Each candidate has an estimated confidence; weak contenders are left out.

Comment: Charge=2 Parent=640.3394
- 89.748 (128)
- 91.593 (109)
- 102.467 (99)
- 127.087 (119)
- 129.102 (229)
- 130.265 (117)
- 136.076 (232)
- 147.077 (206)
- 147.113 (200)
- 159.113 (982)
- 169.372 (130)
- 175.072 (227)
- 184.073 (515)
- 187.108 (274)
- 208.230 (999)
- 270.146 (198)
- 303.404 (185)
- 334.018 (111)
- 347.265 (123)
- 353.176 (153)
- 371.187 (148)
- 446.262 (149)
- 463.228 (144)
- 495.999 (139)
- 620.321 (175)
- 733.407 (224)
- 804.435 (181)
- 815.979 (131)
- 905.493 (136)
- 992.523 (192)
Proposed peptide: SSLSTALSSGLEK
Estimated confidence: 99%
Mods: none
Molecular formula: C53H94N14O22
Matched intensity: 30%
Backbone bonds with an ion: 8 of 12
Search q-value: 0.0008
Protein match: RAB11 family interacting protein 5 (RAB11FIP5, A0ABI7XL84)
Location: 1207-1219
Species: Felis catus
Residues whose order the peaks leave open: G10-E12
Peak identities: 129.10 -> y1-H2O, 147.08 -> a2, 147.11 -> y1, 175.07 -> b2, 270.15 -> b3-H2O, 446.26 -> y4, 620.32 -> y6, 733.41 -> y7, 804.44 -> y8, 905.49 -> y9, 992.52 -> y10

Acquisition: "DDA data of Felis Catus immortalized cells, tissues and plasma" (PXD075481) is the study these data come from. The sample analysed here came from Felis catus. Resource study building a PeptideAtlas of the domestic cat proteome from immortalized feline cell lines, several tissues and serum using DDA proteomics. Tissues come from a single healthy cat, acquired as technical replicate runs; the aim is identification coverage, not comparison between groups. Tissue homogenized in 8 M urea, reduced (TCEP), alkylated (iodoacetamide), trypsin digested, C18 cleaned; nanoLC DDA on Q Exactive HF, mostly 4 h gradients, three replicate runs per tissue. Sample conditions: material: brain tissue; health: healthy. Digestion was done with trypsin. Acquired on Q Exactive HF with HCD.